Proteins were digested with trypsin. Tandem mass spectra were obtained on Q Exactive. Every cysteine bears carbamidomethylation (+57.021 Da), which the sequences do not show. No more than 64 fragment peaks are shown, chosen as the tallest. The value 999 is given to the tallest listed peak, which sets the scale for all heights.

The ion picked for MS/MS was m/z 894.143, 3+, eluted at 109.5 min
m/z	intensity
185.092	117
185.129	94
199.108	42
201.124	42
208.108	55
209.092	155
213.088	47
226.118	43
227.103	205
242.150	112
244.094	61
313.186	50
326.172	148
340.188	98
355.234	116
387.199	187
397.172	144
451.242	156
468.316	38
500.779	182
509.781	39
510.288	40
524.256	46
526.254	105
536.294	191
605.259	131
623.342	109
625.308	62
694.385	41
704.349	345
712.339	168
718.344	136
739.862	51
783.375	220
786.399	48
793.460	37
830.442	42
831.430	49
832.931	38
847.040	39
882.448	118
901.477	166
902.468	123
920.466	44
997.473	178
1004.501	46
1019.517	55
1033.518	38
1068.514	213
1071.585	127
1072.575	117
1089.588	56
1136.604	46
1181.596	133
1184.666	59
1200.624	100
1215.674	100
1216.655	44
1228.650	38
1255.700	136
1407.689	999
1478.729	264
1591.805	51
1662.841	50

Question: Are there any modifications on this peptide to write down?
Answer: Negative.

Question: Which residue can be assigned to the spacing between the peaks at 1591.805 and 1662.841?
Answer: Spacing 71.036 -> alanine (A), residue mass 71.037.

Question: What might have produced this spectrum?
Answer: QPPSPDLLAVALAPELADVASTHPDR (0.90)

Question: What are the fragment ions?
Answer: 185.092 is internal-PS, 185.129 is internal-LA, 199.108 is internal-PE-28, 208.108 is b2-18, 209.092 is b2-17, 213.088 is internal-PD, 226.118 is b2, 227.103 is internal-PE, 242.150 is internal-AVA, 326.172 is internal-PDL, 340.188 is internal-PEL, 355.234 is internal-LAVA, 387.199 is y3, 397.172 is internal-PSPD, 524.256 is y4, 526.254 is y10-17(2+), 605.259 is b6-17, 623.342 is internal-PSPDLL, 625.308 is y5, 704.349 is y13(2+), 712.339 is y6, 718.344 is b7-17, 739.862 is y14(2+), 783.375 is y7, 830.442 is b8-18, 831.430 is b8-17, 882.448 is y8, 901.477 is b9-18, 902.468 is b9-17, 997.473 is y9, 1068.514 is y10, 1071.585 is b11-18, 1072.575 is b11-17, 1089.588 is b11, 1181.596 is y11, 1184.666 is b12-18, 1255.700 is b13-18, 1407.689 is y13, 1478.729 is y14, 1591.805 is y15, 1662.841 is y16

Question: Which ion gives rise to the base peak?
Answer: For m/z 1407.689, the assignment is y13: the last 13 residues (PELADVASTHPDR), charge 1+.